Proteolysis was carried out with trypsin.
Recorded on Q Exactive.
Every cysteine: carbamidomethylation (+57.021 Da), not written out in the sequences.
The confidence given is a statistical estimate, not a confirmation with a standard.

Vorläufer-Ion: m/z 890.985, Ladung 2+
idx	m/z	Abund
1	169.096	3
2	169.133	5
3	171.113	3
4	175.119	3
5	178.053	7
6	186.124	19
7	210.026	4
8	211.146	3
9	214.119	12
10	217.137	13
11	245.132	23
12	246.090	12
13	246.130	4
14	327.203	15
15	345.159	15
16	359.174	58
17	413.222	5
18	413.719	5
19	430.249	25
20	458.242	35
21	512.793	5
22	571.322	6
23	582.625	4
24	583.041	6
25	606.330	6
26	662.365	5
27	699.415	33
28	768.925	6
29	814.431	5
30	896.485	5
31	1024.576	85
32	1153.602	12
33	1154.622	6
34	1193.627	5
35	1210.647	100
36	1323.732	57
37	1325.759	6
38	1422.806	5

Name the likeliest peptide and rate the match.
1) IMNVIGEPIDERGPIK (99%)

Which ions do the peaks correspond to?
int. IG	171.113
int. NV-CO	186.124
int. PI	211.146
int. NV	214.119
a2	217.137
b2	245.132
int. MN	246.090
int. NVI	327.203
int. MNV	345.159
b3	359.174
a4	430.249
b4	458.242
y9^2	512.793
b5	571.322
y12^2	662.365
y6	699.415
y14^2	768.925
y7	814.431
y9	1024.576
y10	1153.602
y11-NH3	1193.627
y11	1210.647
y12	1323.732
y13	1422.806